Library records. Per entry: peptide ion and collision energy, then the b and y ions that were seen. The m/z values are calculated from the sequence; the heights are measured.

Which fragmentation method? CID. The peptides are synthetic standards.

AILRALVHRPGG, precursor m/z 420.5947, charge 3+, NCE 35
picco 185.128 int. 0.08 (b2); picco 230.114 int. 0.05 (y3); picco 262.140 int. 0.37 (y5(2+)); picco 263.179 int. 0.04 (b5(2+))
picco 298.213 int. 0.01 (b3); picco 311.675 int. 0.08 (y6(2+)); picco 319.721 int. 0.05 (b6(2+)); picco 368.217 int. 0.14 (y7(2+))
picco 369.255 int. 0.11 (b7(2+)); picco 386.215 int. 0.18 (y4); picco 403.735 int. 0.03 (y8(2+)); picco 437.785 int. 0.05 (b8(2+))
picco 454.314 int. 0.03 (b4); picco 481.786 int. 0.07 (y9(2+)); picco 515.835 int. 0.18 (b9(2+)); picco 523.274 int. 0.51 (y5)
picco 525.351 int. 0.08 (b5); picco 538.328 int. 1.00 (y10(2+)); picco 564.362 int. 0.03 (b10(2+)); picco 592.872 int. 0.05 (b11(2+))
picco 594.870 int. 0.11 (y11(2+)); picco 622.342 int. 0.12 (y6); picco 638.435 int. 0.24 (b6); picco 735.426 int. 0.02 (y7)
picco 737.503 int. 0.18 (b7)

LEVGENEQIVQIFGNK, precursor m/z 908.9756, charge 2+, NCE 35
picco 318.177 int. 0.13 (y3); picco 342.202 int. 0.03 (b3); picco 465.246 int. 0.50 (y4); picco 528.266 int. 0.04 (b5)
picco 578.330 int. 0.30 (y5); picco 642.309 int. 0.05 (b6); picco 706.388 int. 0.69 (y6); picco 738.378 int. 0.06 (y13(2+))
picco 771.352 int. 0.11 (b7); picco 787.912 int. 1.00 (y14(2+)); picco 805.457 int. 0.58 (y7); picco 852.434 int. 0.05 (y15(2+))
picco 899.411 int. 0.13 (b8); picco 918.541 int. 0.22 (y8); picco 1012.495 int. 0.24 (b9); picco 1046.599 int. 0.23 (y9)
picco 1111.563 int. 0.33 (b10); picco 1175.642 int. 0.16 (y10); picco 1239.622 int. 0.19 (b11); picco 1289.685 int. 0.24 (y11)
picco 1352.706 int. 0.34 (b12); picco 1418.727 int. 0.05 (y12); picco 1475.749 int. 0.17 (y13); picco 1499.774 int. 0.20 (b13)
picco 1556.796 int. 0.02 (b14); picco 1574.817 int. 0.04 (y14); picco 1670.838 int. 0.03 (b15)

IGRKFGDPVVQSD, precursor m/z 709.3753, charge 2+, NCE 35
picco 327.214 int. 0.01 (b3); picco 349.135 int. 0.05 (y3); picco 448.204 int. 0.03 (y4); picco 455.309 int. 0.03 (b4)
picco 485.777 int. 0.04 (b9(2+)); picco 535.311 int. 0.06 (b10(2+)); picco 599.341 int. 0.34 (b11(2+)); picco 602.377 int. 0.04 (b5)
picco 624.323 int. 0.01 (y11(2+)); picco 642.857 int. 0.11 (b12(2+)); picco 644.325 int. 0.59 (y6); picco 652.833 int. 0.03 (y12(2+))
picco 659.399 int. 0.02 (b6); picco 774.426 int. 1.00 (b7); picco 816.373 int. 0.02 (y8); picco 963.442 int. 0.02 (y9)
picco 970.547 int. 0.20 (b9); picco 1069.615 int. 0.27 (b10)

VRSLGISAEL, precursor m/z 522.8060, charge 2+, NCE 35
picco 256.177 int. 0.02 (b2); picco 261.145 int. 0.08 (y2); picco 332.182 int. 0.03 (y3); picco 343.209 int. 0.03 (b3)
picco 392.737 int. 0.07 (b8(2+)); picco 419.214 int. 0.21 (y4); picco 456.293 int. 0.08 (b4); picco 457.259 int. 1.00 (b9(2+))
picco 513.314 int. 0.19 (b5); picco 589.319 int. 0.04 (y6); picco 626.398 int. 0.52 (b6); picco 702.403 int. 0.03 (y7)
picco 713.430 int. 0.11 (b7); picco 784.468 int. 0.35 (b8); picco 789.435 int. 0.03 (y8); picco 913.510 int. 0.24 (b9)

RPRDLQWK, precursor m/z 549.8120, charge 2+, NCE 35
picco 254.161 int. 0.21 (b2); picco 263.148 int. 0.12 (b4(2+)); picco 333.192 int. 0.17 (y2); picco 383.720 int. 0.17 (b6(2+))
picco 410.262 int. 0.08 (b3); picco 471.761 int. 0.04 (y7(2+)); picco 476.759 int. 0.75 (b7(2+)); picco 525.289 int. 0.67 (b4)
picco 574.335 int. 1.00 (y4); picco 638.373 int. 0.04 (b5); picco 689.362 int. 0.17 (y5); picco 845.463 int. 0.12 (y6)
picco 942.516 int. 0.12 (y7)

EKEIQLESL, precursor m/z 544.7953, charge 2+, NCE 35
picco 219.134 int. 0.54 (y2); picco 258.145 int. 0.02 (b2); picco 348.177 int. 0.21 (y3); picco 371.211 int. 0.04 (b6(2+))
picco 387.187 int. 0.03 (b3); picco 435.732 int. 0.02 (b7(2+)); picco 461.261 int. 0.62 (y4); picco 479.248 int. 1.00 (b8(2+))
picco 480.274 int. 0.19 (y8(2+)); picco 500.271 int. 0.23 (b4); picco 589.319 int. 0.46 (y5); picco 628.330 int. 0.26 (b5)
picco 702.403 int. 0.04 (y6); picco 741.414 int. 0.24 (b6); picco 831.446 int. 0.11 (y7); picco 870.457 int. 0.47 (b7)
picco 957.489 int. 0.18 (b8)

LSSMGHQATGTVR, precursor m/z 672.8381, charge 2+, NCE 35
picco 274.187 int. 0.04 (y2); picco 288.155 int. 0.06 (b3); picco 302.674 int. 0.02 (y6(2+)); picco 375.235 int. 0.06 (y3)
picco 432.257 int. 0.25 (y4); picco 435.233 int. 0.21 (y8(2+)); picco 457.213 int. 0.02 (b9(2+)); picco 463.744 int. 0.23 (y9(2+))
picco 476.217 int. 0.04 (b5); picco 529.264 int. 0.28 (y10(2+)); picco 533.304 int. 0.38 (y5); picco 572.780 int. 0.81 (y11(2+))
picco 585.782 int. 0.13 (b12(2+)); picco 604.341 int. 0.94 (y6); picco 613.276 int. 0.45 (b6); picco 616.296 int. 0.60 (y12(2+))
picco 732.400 int. 1.00 (y7); picco 741.335 int. 0.34 (b7); picco 812.372 int. 0.19 (b8); picco 869.459 int. 0.42 (y8)
picco 913.420 int. 0.13 (b9); picco 926.480 int. 0.79 (y9); picco 970.441 int. 0.04 (b10); picco 1057.521 int. 0.15 (y10)
picco 1071.489 int. 0.02 (b11); picco 1144.553 int. 0.08 (y11); picco 1170.557 int. 0.08 (b12)

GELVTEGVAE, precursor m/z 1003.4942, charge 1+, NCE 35
picco 399.224 int. 0.03 (b4); picco 500.271 int. 0.01 (b5); picco 504.230 int. 0.05 (y5); picco 605.278 int. 0.15 (y6)
picco 629.314 int. 0.10 (b6); picco 686.336 int. 0.09 (b7); picco 704.346 int. 0.03 (y7); picco 785.404 int. 1.00 (b8)
picco 817.430 int. 0.03 (y8); picco 856.441 int. 0.67 (b9); picco 946.473 int. 0.01 (y9)

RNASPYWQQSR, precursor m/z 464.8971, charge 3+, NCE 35
picco 136.079 int. 0.02 (b2(2+)); picco 175.119 int. 0.04 (y1); picco 195.608 int. 0.01 (y3(2+)); picco 215.114 int. 0.01 (b4(2+))
picco 259.638 int. 0.08 (y4(2+)); picco 262.151 int. 0.29 (y2); picco 263.640 int. 0.22 (b5(2+)); picco 342.188 int. 0.03 (b3)
picco 345.172 int. 0.22 (b6(2+)); picco 352.677 int. 0.80 (y5(2+)); picco 390.210 int. 0.51 (y3); picco 429.220 int. 0.31 (b4)
picco 438.212 int. 1.00 (b7(2+)); picco 482.735 int. 0.19 (y7(2+)); picco 502.241 int. 0.35 (b8(2+)); picco 518.268 int. 0.65 (y4)
picco 526.273 int. 0.04 (b5); picco 566.270 int. 0.25 (b9(2+)); picco 609.786 int. 0.09 (b10(2+)); picco 689.337 int. 0.68 (b6)
picco 704.347 int. 0.43 (y5); picco 867.411 int. 0.02 (y6); picco 875.416 int. 0.08 (b7); picco 964.464 int. 0.01 (y7)

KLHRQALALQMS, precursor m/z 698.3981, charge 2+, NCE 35
picco 237.090 int. 0.01 (y2); picco 242.186 int. 0.04 (b2); picco 365.149 int. 0.03 (y3); picco 379.245 int. 0.01 (b3)
picco 424.267 int. 0.01 (b7(2+)); picco 459.785 int. 0.08 (b8(2+)); picco 478.233 int. 0.02 (y4); picco 516.327 int. 0.17 (b9(2+))
picco 535.346 int. 0.03 (b4); picco 549.270 int. 0.02 (y5); picco 577.809 int. 0.12 (y10(2+)); picco 580.357 int. 0.85 (b10(2+))
picco 634.351 int. 0.08 (y11(2+)); picco 645.877 int. 1.00 (b11(2+)); picco 662.354 int. 0.02 (y6); picco 663.405 int. 0.04 (b5)
picco 734.442 int. 0.07 (b6); picco 847.526 int. 0.19 (b7); picco 918.563 int. 0.22 (b8); picco 1017.551 int. 0.05 (y9)
picco 1031.647 int. 0.27 (b9); picco 1154.610 int. 0.04 (y10); picco 1159.706 int. 0.03 (b10); picco 1267.694 int. 0.02 (y11)

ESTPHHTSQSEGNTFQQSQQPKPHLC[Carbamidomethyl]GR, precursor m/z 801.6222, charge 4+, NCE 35
picco 370.187 int. 0.03 (y6(2+)); picco 482.761 int. 0.10 (y8(2+)); picco 503.223 int. 0.03 (b9(2+)); picco 505.255 int. 0.03 (y4)
picco 521.932 int. 0.02 (y13(3+)); picco 546.790 int. 0.05 (y9(2+)); picco 570.955 int. 0.10 (y14(3+)); picco 604.637 int. 0.10 (y15(3+))
picco 611.260 int. 0.13 (b11(2+)); picco 639.771 int. 0.08 (b12(2+)); picco 642.314 int. 0.05 (y5); picco 654.336 int. 0.27 (y11(2+))
picco 661.952 int. 0.08 (b18(3+)); picco 689.300 int. 0.06 (b6); picco 696.792 int. 0.08 (b13(2+)); picco 704.673 int. 0.08 (y18(3+))
picco 718.365 int. 0.52 (y12(2+)); picco 733.684 int. 0.14 (y19(3+)); picco 739.367 int. 0.24 (y6); picco 747.316 int. 0.29 (b14(2+))
picco 776.370 int. 0.08 (y20(3+)); picco 779.676 int. 0.06 (b21(3+)); picco 782.394 int. 0.68 (y13(2+)); picco 790.348 int. 0.11 (b7)
picco 820.850 int. 0.10 (b15(2+)); picco 822.374 int. 0.03 (b22(3+)); picco 839.063 int. 0.05 (y22(3+)); picco 855.928 int. 1.00 (y14(2+))
picco 867.462 int. 0.06 (y7); picco 877.380 int. 0.06 (b8); picco 884.880 int. 0.19 (b16(2+)); picco 906.452 int. 0.41 (y15(2+))
picco 930.436 int. 0.06 (y24(3+)); picco 948.909 int. 0.06 (b17(2+)); picco 963.474 int. 0.56 (y16(2+)); picco 964.515 int. 0.40 (y8)
picco 992.425 int. 0.70 (b18(2+)); picco 996.469 int. 0.05 (y26(3+)); picco 1005.438 int. 0.05 (b9); picco 1056.506 int. 0.19 (y18(2+))
picco 1092.573 int. 0.08 (y9); picco 1100.022 int. 0.22 (y19(2+)); picco 1120.484 int. 0.05 (b20(2+)); picco 1164.051 int. 0.02 (y20(2+))
picco 1221.513 int. 0.03 (b11); picco 1278.535 int. 0.02 (b12)

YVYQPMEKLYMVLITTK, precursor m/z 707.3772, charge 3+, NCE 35
picco 263.139 int. 0.07 (b2); picco 349.208 int. 0.05 (y3); picco 426.202 int. 0.03 (b3); picco 462.292 int. 0.10 (y4)
picco 484.778 int. 0.03 (y8(2+)); picco 520.250 int. 0.01 (b8(2+)); picco 554.261 int. 0.07 (b4); picco 575.376 int. 0.09 (y5)
picco 576.792 int. 0.09 (b9(2+)); picco 605.367 int. 0.03 (y10(2+)); picco 651.314 int. 0.05 (b5); picco 658.323 int. 0.11 (b10(2+))
picco 674.445 int. 0.12 (y6); picco 723.843 int. 0.06 (b11(2+)); picco 773.378 int. 0.10 (b12(2+)); picco 783.935 int. 0.41 (y13(2+))
picco 805.485 int. 0.15 (y7); picco 829.920 int. 0.12 (b13(2+)); picco 847.965 int. 0.04 (y14(2+)); picco 886.462 int. 0.08 (b14(2+))
picco 911.397 int. 0.05 (b7); picco 929.496 int. 1.00 (y15(2+)); picco 936.986 int. 0.03 (b15(2+)); picco 968.549 int. 0.09 (y8)
picco 979.031 int. 0.05 (y16(2+)); picco 987.509 int. 0.02 (b16(2+)); picco 1039.492 int. 0.02 (b8); picco 1081.633 int. 0.02 (y9)
picco 1152.576 int. 0.04 (b9); picco 1315.639 int. 0.02 (b10)

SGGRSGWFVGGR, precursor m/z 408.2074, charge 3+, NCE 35
picco 145.061 int. 0.02 (b2); picco 175.119 int. 0.03 (y1); picco 194.619 int. 0.10 (y4(2+)); picco 232.140 int. 0.06 (y2)
picco 268.153 int. 0.15 (y5(2+)); picco 289.162 int. 1.00 (y3); picco 344.662 int. 0.25 (b7(2+)); picco 358.183 int. 0.03 (b4)
picco 361.193 int. 0.03 (y6(2+)); picco 388.230 int. 0.66 (y4); picco 389.703 int. 0.20 (y7(2+)); picco 418.196 int. 0.30 (b8(2+))
picco 433.219 int. 0.02 (y8(2+)); picco 445.215 int. 0.04 (b5); picco 467.730 int. 0.33 (b9(2+)); picco 496.241 int. 0.06 (b10(2+))
picco 502.237 int. 0.04 (b6); picco 535.299 int. 0.19 (y5); picco 539.781 int. 0.12 (y10(2+)); picco 568.291 int. 0.04 (y11(2+))
picco 688.316 int. 0.17 (b7); picco 835.385 int. 0.14 (b8)